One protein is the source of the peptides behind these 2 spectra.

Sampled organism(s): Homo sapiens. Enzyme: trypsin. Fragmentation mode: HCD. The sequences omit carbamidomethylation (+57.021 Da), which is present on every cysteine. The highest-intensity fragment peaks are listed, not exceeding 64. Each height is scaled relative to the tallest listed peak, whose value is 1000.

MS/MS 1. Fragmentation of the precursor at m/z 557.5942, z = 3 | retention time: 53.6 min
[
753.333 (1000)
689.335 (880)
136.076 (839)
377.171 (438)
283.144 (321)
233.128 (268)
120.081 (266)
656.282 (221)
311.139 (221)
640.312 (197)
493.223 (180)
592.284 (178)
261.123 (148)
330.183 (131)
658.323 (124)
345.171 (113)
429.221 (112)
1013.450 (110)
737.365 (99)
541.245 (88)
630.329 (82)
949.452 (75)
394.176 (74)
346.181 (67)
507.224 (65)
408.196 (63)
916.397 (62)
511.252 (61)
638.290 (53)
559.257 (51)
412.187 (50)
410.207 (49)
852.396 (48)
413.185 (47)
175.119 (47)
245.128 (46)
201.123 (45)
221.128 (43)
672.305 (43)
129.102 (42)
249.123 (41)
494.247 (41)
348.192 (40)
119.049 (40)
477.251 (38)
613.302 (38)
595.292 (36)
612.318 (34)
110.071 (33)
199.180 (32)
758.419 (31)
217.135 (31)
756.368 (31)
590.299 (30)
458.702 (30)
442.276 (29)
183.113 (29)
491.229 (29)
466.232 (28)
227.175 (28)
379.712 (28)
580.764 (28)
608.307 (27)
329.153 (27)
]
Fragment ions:
175.119: y1
346.181: y3
493.223: y4
656.282: y5
753.333: y6
377.171: y6++
916.397: y7
458.702: y7++
1013.450: y8
507.224: y8++
580.764: y9++
311.139: b2
410.207: b3
511.252: b4
658.323: b5
329.153: y3-NH3
429.221: y4-CH4SO
592.284: y5-CH4SO
689.335: y6-CH4SO
345.171: y6-CH4SO++
852.396: y7-CH4SO
949.452: y8-CH4SO
672.305: y11-NH3++
640.312: b5-H2O
737.365: b6-H2O
283.144: a2
630.329: a5
183.113: internal VT-H2O
201.123: internal VT
217.135: internal FP-CO
221.128: internal TF-CO
233.128: internal PY-CO
245.128: internal FP
249.123: internal TF
261.123: internal PY
330.183: internal FVT-H2O
348.192: internal FVT
120.081: imm. F
136.076: imm. Y
ID: YFVTFPYPYM[+15.9949]NGR
Match probability: 99%

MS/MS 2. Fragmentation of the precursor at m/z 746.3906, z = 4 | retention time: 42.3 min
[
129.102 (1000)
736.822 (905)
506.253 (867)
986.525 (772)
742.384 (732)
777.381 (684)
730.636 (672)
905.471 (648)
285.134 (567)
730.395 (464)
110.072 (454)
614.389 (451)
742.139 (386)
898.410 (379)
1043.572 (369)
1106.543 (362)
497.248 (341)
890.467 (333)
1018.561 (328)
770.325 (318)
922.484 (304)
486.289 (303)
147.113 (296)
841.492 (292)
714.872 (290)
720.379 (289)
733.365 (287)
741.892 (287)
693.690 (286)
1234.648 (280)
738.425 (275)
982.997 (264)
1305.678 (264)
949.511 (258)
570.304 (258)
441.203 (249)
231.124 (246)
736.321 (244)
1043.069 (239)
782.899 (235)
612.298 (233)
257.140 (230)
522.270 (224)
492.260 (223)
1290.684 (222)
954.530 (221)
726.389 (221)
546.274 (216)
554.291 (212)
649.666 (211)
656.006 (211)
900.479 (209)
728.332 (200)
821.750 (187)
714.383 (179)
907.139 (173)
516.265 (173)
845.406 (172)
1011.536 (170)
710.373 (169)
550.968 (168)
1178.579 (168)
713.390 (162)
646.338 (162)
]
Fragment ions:
147.113: y1
614.389: y5
905.471: y8
1018.561: y9
1234.648: y11
1305.678: y12
986.525: y18++
1043.069: y19++
738.425: y20+++
285.134: b2
770.325: b7
898.410: b8
506.253: b9++
612.298: b11++
733.365: b13++
782.899: b14++
522.270: b14+++
982.997: b18++
129.102: y1-H2O
954.530: y18-CH4SO++
441.203: b8-NH3++
497.248: b9-H2O++
546.274: b10-NH3++
257.140: a2
730.395: prec-CH4SO++++
741.892: prec-H2O++++
742.139: prec-NH3++++
554.291: internal PDNKV
110.072: imm. H
742.384: prec-NH3++++ iso1
1043.572: y19++ iso1
ID: HFEANNGKLPDNKVIASELGSM[+15.9949]PELKK
Match probability: 99%

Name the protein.
Leucine--tRNA ligase, cytoplasmic (LARS1, Q9P2J5).

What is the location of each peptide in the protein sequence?
YFVTFPYPYMNGR (46-58), HFEANNGKLPDNKVIASELGSMPELKK (958-984).

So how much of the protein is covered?
40/1176 residues (3%).